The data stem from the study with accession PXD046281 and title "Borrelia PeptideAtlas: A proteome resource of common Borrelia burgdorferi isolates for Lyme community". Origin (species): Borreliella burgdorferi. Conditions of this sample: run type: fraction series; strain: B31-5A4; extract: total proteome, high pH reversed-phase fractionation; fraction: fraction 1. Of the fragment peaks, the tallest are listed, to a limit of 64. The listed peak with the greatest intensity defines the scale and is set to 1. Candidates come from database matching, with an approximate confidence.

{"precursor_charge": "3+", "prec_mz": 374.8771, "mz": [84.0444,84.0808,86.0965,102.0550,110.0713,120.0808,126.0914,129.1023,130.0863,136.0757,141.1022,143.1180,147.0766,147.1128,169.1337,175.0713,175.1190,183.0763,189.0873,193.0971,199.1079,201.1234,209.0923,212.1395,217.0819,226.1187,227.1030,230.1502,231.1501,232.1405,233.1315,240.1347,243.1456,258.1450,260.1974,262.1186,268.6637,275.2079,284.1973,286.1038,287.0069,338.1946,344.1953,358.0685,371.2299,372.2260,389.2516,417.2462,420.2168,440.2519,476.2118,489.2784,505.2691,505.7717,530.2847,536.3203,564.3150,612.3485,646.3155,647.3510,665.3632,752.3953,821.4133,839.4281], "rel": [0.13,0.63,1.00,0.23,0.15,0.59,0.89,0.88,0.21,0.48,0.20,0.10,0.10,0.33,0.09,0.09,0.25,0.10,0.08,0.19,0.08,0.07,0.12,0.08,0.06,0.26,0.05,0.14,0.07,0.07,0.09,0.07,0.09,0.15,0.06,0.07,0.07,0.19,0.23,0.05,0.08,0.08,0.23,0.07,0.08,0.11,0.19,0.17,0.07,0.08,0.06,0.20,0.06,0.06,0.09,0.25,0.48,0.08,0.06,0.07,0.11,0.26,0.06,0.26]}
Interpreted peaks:
147.1128: y1
275.2079: y2
389.2516: y3
536.3203: y4
268.6637: y4^2+
665.3632: y5
752.3953: y6
839.4281: y7
420.2168: y7^2+
284.1973: b2
371.2299: b3
129.1023: y1-H2O
130.0863: y1-NH3
372.2260: y3-NH3
647.3510: y5-H2O
821.4133: y7-H2O
440.2519: b4-H2O
84.0444: imm E-H2O
84.0808: imm K-NH3
86.0965: imm L/I
102.0550: imm E
120.0808: imm F
Potential peptides:
* (ac)-IKSSEFNKK (99%)
Modifications: acetylation on the N-terminus
Calculated monoisotopic mass: 1121.6081 Da
Intensity explained: 50%
Bond coverage: 7 of 8
Neutral mass: 1121.609 Da
Residues the ladder does not order: I1-K2